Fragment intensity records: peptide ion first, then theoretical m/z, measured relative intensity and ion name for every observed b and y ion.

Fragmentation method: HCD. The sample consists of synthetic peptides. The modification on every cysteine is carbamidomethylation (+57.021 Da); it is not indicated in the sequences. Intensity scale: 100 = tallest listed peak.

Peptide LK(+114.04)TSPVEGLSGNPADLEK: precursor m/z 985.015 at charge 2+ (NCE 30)
147.1128/12.0 "y1"
276.1554/11.0 "y2"
356.2292/56.0 "b2"
389.2395/18.0 "y3"
457.2769/54.0 "b3"
504.2664/21.0 "y4"
544.3090/30.0 "b4"
575.3035/5.0 "y5"
641.3617/7.0 "b5"
672.3563/100.0 "y6"
713.3646/9.0 "y14(2+)"
740.4301/10.0 "b6"
786.3992/9.0 "y7"
843.4207/39.0 "y8"
869.4727/18.0 "b7"
926.4942/8.0 "b8"
928.4734/21.0 "y17(2+)"
930.4527/54.0 "y9"
1039.5782/22.0 "b9"
1043.5367/11.0 "y10"
1100.5582/66.0 "y11"
1126.6102/6.0 "b10"
1229.6008/38.0 "y12"
1297.6747/10.0 "b12"
1328.6692/11.0 "y13"
1425.7220/94.0 "y14"
1512.7540/32.0 "y15"
1613.8018/43.0 "y16"

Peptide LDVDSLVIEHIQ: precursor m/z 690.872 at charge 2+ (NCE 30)
147.0764/35.0 "y1"
229.1183/100.0 "b2"
260.1605/16.0 "y2"
328.1867/16.0 "b3"
397.2194/60.0 "y3"
443.2137/24.0 "b4"
526.2620/46.0 "y4"
530.2457/19.0 "b5"
617.8375/4.0 "b11(2+)"
639.3461/87.0 "y5"
643.3297/15.0 "b6"
738.4145/89.0 "y6"
742.3981/5.0 "b7"
851.4985/36.0 "y7"
938.5306/55.0 "y8"
1053.5575/69.0 "y9"
1121.5837/9.0 "b10"
1152.6259/29.0 "y10"
1267.6528/19.0 "y11"

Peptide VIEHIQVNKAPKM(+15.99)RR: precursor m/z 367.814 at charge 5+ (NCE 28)
175.1190/15.1 "y1"
213.1598/8.1 "b2"
235.1393/4.0 "y5(3+)"
240.1343/2.0 "b4(2+)"
258.8183/9.1 "y6(3+)"
301.5166/3.0 "y7(3+)"
303.6789/1.0 "y4(2+)"
339.5309/7.1 "y8(3+)"
352.2052/91.9 "y5(2+)"
360.7056/4.0 "b6(2+)"
372.5537/7.1 "y9(3+)"
378.2206/1.0 "b10(3+)"
387.7238/50.5 "y6(2+)"
410.2398/5.1 "b7(2+)"
415.2399/11.1 "y10(3+)"
451.7713/35.4 "y7(2+)"
452.9346/23.2 "y11(3+)"
453.2699/20.2 "b12(3+)"
479.2613/5.1 "b4"
498.6209/100.0 "y12(3+)"
508.7927/49.5 "y8(2+)"
541.6351/41.4 "y13(3+)"
558.3270/26.3 "y9(2+)"
592.3453/3.0 "b5"
622.3562/36.4 "y10(2+)"
678.8983/24.2 "y11(2+)"
679.4012/18.2 "b12(2+)"
703.4032/3.0 "y5"
720.4039/9.1 "b6"
819.4723/2.0 "b7"

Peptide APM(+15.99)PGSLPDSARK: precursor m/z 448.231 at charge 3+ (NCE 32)
147.1128/2.0 "y1"
169.0972/5.0 "b2"
231.1452/10.0 "y4(2+)"
303.2139/2.0 "y2"
316.1326/8.0 "b3"
337.1850/91.0 "y6(2+)"
374.2510/5.0 "y3"
393.7271/2.0 "y7(2+)"
461.2831/49.0 "y4"
465.7538/3.0 "y9(2+)"
470.2068/4.0 "b5"
514.2802/27.0 "y10(2+)"
557.2388/22.0 "b6"
576.3100/59.0 "y5"
587.7979/3.0 "y11(2+)"
670.3229/9.0 "b7"
673.3628/100.0 "y6"
786.4468/3.0 "y7"
873.4789/4.0 "y8"
930.5003/7.0 "y9"
1027.5531/4.0 "y10"

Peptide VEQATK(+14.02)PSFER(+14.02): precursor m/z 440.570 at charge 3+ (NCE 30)
189.1346/18.0 "y1"
229.1183/22.0 "b2"
325.1689/2.0 "y5(2+)"
396.2242/13.0 "y6(2+)"
446.7480/14.0 "y7(2+)"
465.2456/2.0 "y3"
482.2665/60.0 "y8(2+)"
546.2958/100.0 "y9(2+)"
552.2776/6.0 "y4"
610.8171/76.0 "y10(2+)"
649.3304/80.0 "y5"
791.4410/8.0 "y6"
892.4887/10.0 "y7"
963.5258/5.0 "y8"

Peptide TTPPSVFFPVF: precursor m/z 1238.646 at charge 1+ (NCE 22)
362.2074/9.0 "y3"
509.2758/14.0 "y4"
583.3086/9.0 "b6"
656.3442/8.0 "y5"
730.3770/15.0 "b7"
755.4127/8.0 "y6"
877.4454/78.0 "b8"
939.4974/6.0 "y8"
974.4982/6.0 "b9"
1036.5502/100.0 "y9"
1073.5667/40.0 "b10"

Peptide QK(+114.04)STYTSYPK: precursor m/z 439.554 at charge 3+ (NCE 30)
147.1128/11.0 "y1"
244.1656/100.0 "y2"
280.1454/1.0 "b4(2+)"
298.1579/5.0 "y5(2+)"
371.2037/4.0 "b2"
379.6896/1.0 "y6(2+)"
407.2289/22.0 "y3"
458.2358/2.0 "b3"
494.2609/38.0 "y4"
559.2834/7.0 "b4"
595.3086/61.0 "y5"
722.3468/5.0 "b5"
758.3719/10.0 "y6"
946.4517/3.0 "y8"

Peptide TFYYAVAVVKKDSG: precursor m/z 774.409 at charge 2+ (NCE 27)
163.0713/4.0 "y2"
249.1234/100.0 "b2"
406.1932/34.0 "y4"
412.1867/78.0 "b3"
487.2875/7.0 "y10(2+)"
534.2882/48.0 "y5"
568.8192/20.0 "y11(2+)"
575.2500/20.0 "b4"
633.3566/42.0 "y6"
646.2871/32.0 "b5"
650.3508/82.0 "y12(2+)"
693.3768/28.0 "b12(2+)"
723.8850/7.0 "y13(2+)"
732.4250/48.0 "y7"
736.8928/12.0 "b13(2+)"
745.3555/18.0 "b6"
803.4622/95.0 "y8"
816.3926/18.0 "b7"
902.5306/61.0 "y9"
915.4611/11.0 "b8"
973.5677/79.0 "y10"
1014.5295/4.0 "b9"
1136.6310/57.0 "y11"
1299.6943/37.0 "y12"

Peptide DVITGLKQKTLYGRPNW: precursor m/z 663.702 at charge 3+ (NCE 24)
205.0972/10.0 "y1"
215.1026/50.0 "b2"
328.1867/23.3 "b3"
429.2344/13.3 "b4"
503.7589/10.0 "y8(2+)"
542.8217/20.0 "b10(2+)"
599.3637/20.0 "b11(2+)"
629.3154/23.3 "y5"
680.8954/6.7 "b12(2+)"
695.8831/10.0 "y11(2+)"
752.4252/6.7 "y12(2+)"
780.9359/40.0 "y13(2+)"
787.4567/3.3 "b14(2+)"
792.3787/50.0 "y6"
831.4597/100.0 "y14(2+)"
855.4935/6.7 "b8"
888.0018/66.7 "y15(2+)"
893.0045/10.0 "b16(2+)"
905.4628/23.3 "y7"
983.5884/13.3 "b9"
1006.5105/13.3 "y8"

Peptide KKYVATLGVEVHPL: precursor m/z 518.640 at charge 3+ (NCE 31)
129.1022/57.0 "b2(2+)"
132.1019/4.0 "y1"
229.1547/39.0 "y2"
257.1972/6.0 "b2"
346.2105/6.0 "b6(2+)"
347.2001/8.0 "y6(2+)"
366.2136/21.0 "y3"
375.7109/3.0 "y7(2+)"
402.7525/9.0 "b7(2+)"
420.2605/3.0 "b3"
431.2633/4.0 "b8(2+)"
432.2529/7.0 "y8(2+)"
465.2820/14.0 "y4"
480.7975/2.0 "b9(2+)"
545.3188/5.0 "b10(2+)"
590.3661/16.0 "b5"
594.3246/55.0 "y5"
663.3824/4.0 "b12(2+)"
691.4138/36.0 "b6"
693.3930/22.0 "y6"
713.4086/1.0 "y13(2+)"
750.4145/100.0 "y7"
804.4978/9.0 "b7"
861.5193/15.0 "b8"
863.4985/13.0 "y8"
960.5877/2.0 "b9"
964.5462/3.0 "y9"

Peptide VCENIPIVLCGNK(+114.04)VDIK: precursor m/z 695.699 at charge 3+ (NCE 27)
147.1128/9.0 "y1"
260.1064/30.0 "b2"
260.1969/21.0 "y2"
375.2238/12.0 "y3"
389.1489/7.0 "b3"
444.2509/2.0 "y7(2+)"
474.2922/7.0 "y4"
503.1919/13.0 "b4"
524.2662/16.0 "y8(2+)"
580.8082/15.0 "y9(2+)"
616.2759/35.0 "b5"
630.3425/9.0 "y10(2+)"
713.3287/9.0 "b6"
716.4301/4.0 "y5"
735.4109/100.0 "y12(2+)"
791.9529/9.0 "y13(2+)"
826.4128/24.0 "b7"
830.4730/6.0 "y6"
848.9744/6.0 "y14(2+)"
887.4945/33.0 "y7"
913.4957/19.0 "y15(2+)"
925.4811/14.0 "b8"
993.5110/6.0 "y16(2+)"
1038.5652/3.0 "b9"
1047.5251/45.0 "y8"
1160.6093/33.0 "y9"
1259.6776/17.0 "y10"
1372.7617/2.0 "y11"
1469.8145/17.0 "y12"

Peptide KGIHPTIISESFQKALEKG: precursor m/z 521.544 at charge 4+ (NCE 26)
204.1343/5.0 "y2"
317.6872/6.0 "b6(2+)"
323.2001/1.0 "y6(2+)"
333.1768/1.0 "y3"
374.2292/3.0 "b7(2+)"
430.7713/2.0 "b8(2+)"
436.2667/18.0 "b4"
446.2418/8.0 "y12(3+)"
474.2873/2.0 "b9(2+)"
504.2797/8.0 "y9(2+)"
517.2980/100.0 "y5"
538.8086/3.0 "b10(2+)"
546.6385/1.0 "b15(3+)"
549.9699/29.0 "y15(3+)"
568.8010/2.0 "y10(2+)"
582.3246/4.0 "b11(2+)"
595.6562/3.0 "y16(3+)"
612.3170/15.0 "y11(2+)"
633.3509/2.0 "y17(3+)"
634.3671/2.0 "b6"
645.3930/4.0 "y6"
652.3581/10.0 "y18(3+)"
655.8588/1.0 "b12(2+)"
668.8590/12.0 "y12(2+)"
719.8881/2.0 "b13(2+)"
725.4010/10.0 "y13(2+)"
747.4512/3.0 "b7"
773.4516/2.0 "y7"
775.9249/3.0 "y14(2+)"
819.4541/2.0 "b15(2+)"
824.4512/3.0 "y15(2+)"
875.9962/2.0 "b16(2+)"

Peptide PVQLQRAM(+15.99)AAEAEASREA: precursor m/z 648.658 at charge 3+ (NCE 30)
197.1284/29.0 "b2"
325.1870/21.0 "b3"
367.1774/3.0 "y7(2+)"
397.2376/3.0 "b7(2+)"
438.2711/5.0 "b4"
462.2307/5.0 "y4"
470.7553/9.0 "b8(2+)"
506.2738/9.0 "b9(2+)"
533.2678/16.0 "y5"
541.7924/9.0 "b10(2+)"
606.3137/12.0 "b11(2+)"
641.8323/3.0 "b12(2+)"
662.3104/12.0 "y6"
689.8226/7.0 "y13(2+)"
733.3475/22.0 "y7"
753.8519/23.0 "y14(2+)"
810.3939/35.0 "y15(2+)"
862.3901/15.0 "y8"
874.4232/100.0 "y16(2+)"
923.9575/24.0 "y17(2+)"
933.4272/5.0 "y9"
1004.4644/3.0 "y10"

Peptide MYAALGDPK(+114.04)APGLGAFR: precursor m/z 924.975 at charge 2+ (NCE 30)
175.1190/4.0 "y1"
295.1111/18.0 "b2"
322.1874/2.0 "y2"
366.1482/42.0 "b3"
393.2245/1.0 "y3"
437.1853/25.0 "b4"
450.2459/7.0 "y4"
550.2694/6.0 "b5"
563.3300/1.0 "y5"
564.3196/55.0 "y10(2+)"
607.2908/1.0 "b6"
620.3515/2.0 "y6"
621.8331/2.0 "y11(2+)"
650.3439/2.0 "y12(2+)"
706.8859/4.0 "y13(2+)"
717.4042/53.0 "y7"
722.3178/7.0 "b7"
742.4044/4.0 "y14(2+)"
777.9230/3.0 "y15(2+)"
788.4413/21.0 "y8"
859.4547/2.0 "y16(2+)"
1030.5792/4.0 "y9"
1061.5084/2.0 "b9"
1127.6320/100.0 "y10"
1132.5455/3.0 "b10"
1242.6589/9.0 "y11"
1299.6804/36.0 "y12"
1412.7645/10.0 "y13"
1483.8016/5.0 "y14"
1554.8387/2.0 "y15"